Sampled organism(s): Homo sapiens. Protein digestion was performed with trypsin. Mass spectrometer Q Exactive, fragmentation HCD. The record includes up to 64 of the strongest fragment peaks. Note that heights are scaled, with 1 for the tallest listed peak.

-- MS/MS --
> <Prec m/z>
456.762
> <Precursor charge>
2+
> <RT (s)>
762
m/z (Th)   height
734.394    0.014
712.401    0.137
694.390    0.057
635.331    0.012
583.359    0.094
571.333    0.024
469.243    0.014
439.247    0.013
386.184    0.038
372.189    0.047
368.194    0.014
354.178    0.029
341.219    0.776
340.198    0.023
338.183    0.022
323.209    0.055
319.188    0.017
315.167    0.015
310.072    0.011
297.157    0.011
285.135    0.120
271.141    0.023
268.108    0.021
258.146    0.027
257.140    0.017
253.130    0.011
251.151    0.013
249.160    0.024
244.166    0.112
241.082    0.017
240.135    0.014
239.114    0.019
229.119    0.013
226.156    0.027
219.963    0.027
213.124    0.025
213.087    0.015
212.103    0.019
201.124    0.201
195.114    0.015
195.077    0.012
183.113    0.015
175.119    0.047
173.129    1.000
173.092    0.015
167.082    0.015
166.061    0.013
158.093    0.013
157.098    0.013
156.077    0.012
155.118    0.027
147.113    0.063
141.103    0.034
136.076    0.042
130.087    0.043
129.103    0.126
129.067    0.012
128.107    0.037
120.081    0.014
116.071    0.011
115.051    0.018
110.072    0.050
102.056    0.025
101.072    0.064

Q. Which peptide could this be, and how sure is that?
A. TVEK(+114.04)PPK
Probability: 0.99
Other possibilities: nothing close

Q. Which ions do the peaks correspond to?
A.
mz,ion
102.056,E immonium
129.103,y1-H2O
130.087,y1-NH3
147.113,y1
173.129,a2
183.113,b2-H2O
195.114,internal PP
201.124,b2
226.156,y2-H2O
229.119,internal VE
244.166,y2
323.209,y3-H2O
340.198,internal K(+114.04)P
341.219,y3
354.178,internal EK(+114.04)-H2O
372.189,internal EK(+114.04)
469.243,internal EK(+114.04)P
583.359,y4
694.390,y5-H2O
712.401,y5

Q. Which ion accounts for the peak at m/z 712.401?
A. It is y5 at m/z 712.401: the last 5 residues (EKPPK), charge 1+.

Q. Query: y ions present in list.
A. y1, y2, y3, y4 and y5.

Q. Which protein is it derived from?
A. Spectrin beta chain, erythrocytic (SPTB, P11277), residues 349 to 355 (not unique: other genes encoding it, 2).

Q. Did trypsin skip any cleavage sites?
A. None were missed.